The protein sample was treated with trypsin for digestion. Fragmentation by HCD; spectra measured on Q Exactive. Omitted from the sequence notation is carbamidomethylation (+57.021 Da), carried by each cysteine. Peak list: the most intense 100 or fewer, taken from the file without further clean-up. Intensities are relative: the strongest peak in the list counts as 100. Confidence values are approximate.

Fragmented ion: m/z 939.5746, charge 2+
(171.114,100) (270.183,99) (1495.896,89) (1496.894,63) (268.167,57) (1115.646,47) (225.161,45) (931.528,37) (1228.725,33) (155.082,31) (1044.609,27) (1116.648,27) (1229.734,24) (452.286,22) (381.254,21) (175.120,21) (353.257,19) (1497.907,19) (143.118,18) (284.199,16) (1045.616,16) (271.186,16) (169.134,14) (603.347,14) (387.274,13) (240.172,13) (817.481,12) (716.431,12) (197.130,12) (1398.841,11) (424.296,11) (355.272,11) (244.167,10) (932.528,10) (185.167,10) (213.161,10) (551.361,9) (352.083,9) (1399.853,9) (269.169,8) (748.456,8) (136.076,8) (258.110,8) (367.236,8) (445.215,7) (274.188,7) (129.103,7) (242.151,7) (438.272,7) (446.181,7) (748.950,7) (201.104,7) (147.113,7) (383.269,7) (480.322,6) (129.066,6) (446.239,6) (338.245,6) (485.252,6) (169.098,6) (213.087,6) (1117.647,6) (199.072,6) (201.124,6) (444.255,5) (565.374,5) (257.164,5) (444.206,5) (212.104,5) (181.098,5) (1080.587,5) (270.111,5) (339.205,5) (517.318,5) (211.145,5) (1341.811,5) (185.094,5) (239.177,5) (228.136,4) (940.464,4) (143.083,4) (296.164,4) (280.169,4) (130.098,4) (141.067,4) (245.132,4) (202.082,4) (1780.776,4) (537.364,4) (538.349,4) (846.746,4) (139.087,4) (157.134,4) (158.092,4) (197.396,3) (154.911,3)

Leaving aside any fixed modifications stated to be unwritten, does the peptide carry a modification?
No reportable modification.

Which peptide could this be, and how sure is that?
VAVLPGLLALNTISEIVR (confidence 99%)

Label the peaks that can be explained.
143.12,a2
155.08,int(PG)
158.09,y1-NH3
171.11,b2
175.12,y1
185.17,int(VL-CO)
201.12,int(IS)
211.15,int(LP)
213.16,int(VL)
228.14,int(LN)
257.16,y2-NH3
268.17,int(LPG)
269.17,int(LPG) isotope
270.18,b3
271.19,b3 isotope
274.19,y2
284.20,int(AVL)
355.27,a4
367.24,int(VLPG)
381.25,int(AVLP)
383.27,b4
387.27,y3
452.29,int(PGLLA)
480.32,b5
565.37,int(PGLLAL)
603.35,y5
716.43,y6
748.46,y14(2+)
817.48,y7
931.53,y8
932.53,y8 isotope
1044.61,y9
1045.62,y9 isotope
1115.65,y10
1116.65,y10 isotope
1117.65,y10 2nd isotope
1228.73,y11
1229.73,y11 isotope
1341.81,y12
1398.84,y13
1399.85,y13 isotope
1495.90,y14
1496.89,y14 isotope
1497.91,y14 2nd isotope

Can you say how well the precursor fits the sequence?
Using the theoretical m/z of 939.5748, one obtains an error of -0.2 ppm.

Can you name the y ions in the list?
y1, y2, y3, y5, y6, y7, y8, y9, y10, y11, y12, y13 and y14.

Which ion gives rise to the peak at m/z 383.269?
m/z 383.269, ion b4, the first 4 residues (VAVL), charge 1+.